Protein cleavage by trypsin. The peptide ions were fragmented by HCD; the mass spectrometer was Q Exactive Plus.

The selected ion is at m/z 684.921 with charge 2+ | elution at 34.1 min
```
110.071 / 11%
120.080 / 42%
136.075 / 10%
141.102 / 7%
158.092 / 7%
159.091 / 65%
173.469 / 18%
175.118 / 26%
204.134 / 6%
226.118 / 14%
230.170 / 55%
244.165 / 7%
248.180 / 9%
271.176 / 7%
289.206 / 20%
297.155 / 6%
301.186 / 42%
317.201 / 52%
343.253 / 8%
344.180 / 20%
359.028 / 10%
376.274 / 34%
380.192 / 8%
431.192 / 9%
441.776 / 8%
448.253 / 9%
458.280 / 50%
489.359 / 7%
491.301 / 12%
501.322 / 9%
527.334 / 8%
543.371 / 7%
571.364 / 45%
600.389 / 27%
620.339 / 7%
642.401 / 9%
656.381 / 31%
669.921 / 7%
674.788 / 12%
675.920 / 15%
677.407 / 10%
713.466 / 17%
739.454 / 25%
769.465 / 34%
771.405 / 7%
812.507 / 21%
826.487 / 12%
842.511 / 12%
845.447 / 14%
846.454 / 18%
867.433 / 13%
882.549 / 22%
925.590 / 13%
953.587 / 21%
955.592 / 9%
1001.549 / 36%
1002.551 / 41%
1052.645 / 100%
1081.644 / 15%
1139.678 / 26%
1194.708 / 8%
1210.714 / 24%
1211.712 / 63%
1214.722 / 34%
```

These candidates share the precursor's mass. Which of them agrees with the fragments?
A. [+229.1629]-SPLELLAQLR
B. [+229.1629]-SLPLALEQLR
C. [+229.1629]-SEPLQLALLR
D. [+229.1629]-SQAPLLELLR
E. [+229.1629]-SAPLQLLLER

The answer is A. Matches (b and y ions) = 12 for A, 8 for B, 7 for C, 5 for D and 5 for E.

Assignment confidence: 99%
Fragment ions: y1-NH3 at 158.092, y1 at 175.118, whole tag at 230.170, y2-NH3 at 271.176, a1 at 289.206, b1 at 317.201, b3 at 527.334, b4 at 656.381, prec-H2O++ at 675.920, y6 at 713.466, b5 at 769.465, y7 at 842.511, b6 at 882.549, a7 at 925.590, b7 at 953.587, y8 at 955.592, y9 at 1052.645, b8 at 1081.644